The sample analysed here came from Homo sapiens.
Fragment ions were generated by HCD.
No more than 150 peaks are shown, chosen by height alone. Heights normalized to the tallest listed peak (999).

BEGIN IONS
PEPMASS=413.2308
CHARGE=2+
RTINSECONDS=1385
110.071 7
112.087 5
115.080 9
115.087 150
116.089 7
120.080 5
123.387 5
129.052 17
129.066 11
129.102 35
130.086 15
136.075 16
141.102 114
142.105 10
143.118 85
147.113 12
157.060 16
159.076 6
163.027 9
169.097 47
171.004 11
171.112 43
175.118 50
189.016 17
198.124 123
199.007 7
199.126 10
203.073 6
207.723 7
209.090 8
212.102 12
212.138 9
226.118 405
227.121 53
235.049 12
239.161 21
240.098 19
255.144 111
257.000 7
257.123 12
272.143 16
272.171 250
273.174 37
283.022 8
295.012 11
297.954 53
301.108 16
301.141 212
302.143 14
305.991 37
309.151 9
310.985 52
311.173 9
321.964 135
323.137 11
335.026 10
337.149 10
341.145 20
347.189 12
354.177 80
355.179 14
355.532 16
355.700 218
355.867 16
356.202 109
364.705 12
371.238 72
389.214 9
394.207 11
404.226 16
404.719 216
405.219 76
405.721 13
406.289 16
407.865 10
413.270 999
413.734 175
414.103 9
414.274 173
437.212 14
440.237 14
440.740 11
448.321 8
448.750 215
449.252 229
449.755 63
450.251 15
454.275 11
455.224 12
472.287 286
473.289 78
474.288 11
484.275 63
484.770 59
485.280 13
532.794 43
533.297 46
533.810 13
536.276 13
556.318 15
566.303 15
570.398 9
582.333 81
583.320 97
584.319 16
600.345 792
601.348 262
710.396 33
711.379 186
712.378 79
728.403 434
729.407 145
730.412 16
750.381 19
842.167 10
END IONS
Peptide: PQQTVPR
Confidence: 99%
Lower-ranked matches: n/a
Chemical formula: C35H60N12O11; Theoretical neutral mass: 824.4505 Da; Precursor error: -4.1 ppm; Cleavages seen: 6 of 6; Organism: Homo sapiens; Neutral mass: 824.447 Da; Residues the ladder does not order: none
Identified fragments: 112.087 = immonium R-NH3, 175.118 = y1, 198.124 = a2, 199.126 = a2 iso1, 209.090 = b2-NH3, 226.118 = b2, 227.121 = b2 iso1, 255.144 = y2-NH3, 257.123 = internal QQ, 272.171 = y2, 273.174 = y2 iso1, 337.149 = b3-NH3, 354.177 = b3, 355.179 = b3 iso1, 355.700 = y6-H2O++, 356.202 = y6-H2O++ iso1, 364.705 = y6++, 371.238 = y3, 404.226 = p-H2O++, 404.719 = p-NH3++, 405.219 = p-NH3++ iso1, 405.721 = p-NH3++ iso2, 437.212 = b4-H2O, 454.275 = y4-H2O, 455.224 = b4, 472.287 = y4, 473.289 = y4 iso1, 474.288 = y4 iso2, 582.333 = y5-H2O, 583.320 = y5-NH3, 584.319 = y5-NH3 iso1, 600.345 = y5, 601.348 = y5 iso1, 710.396 = y6-H2O, 711.379 = y6-NH3, 712.378 = y6-NH3 iso1, 728.403 = y6, 729.407 = y6 iso1, 730.412 = y6 iso2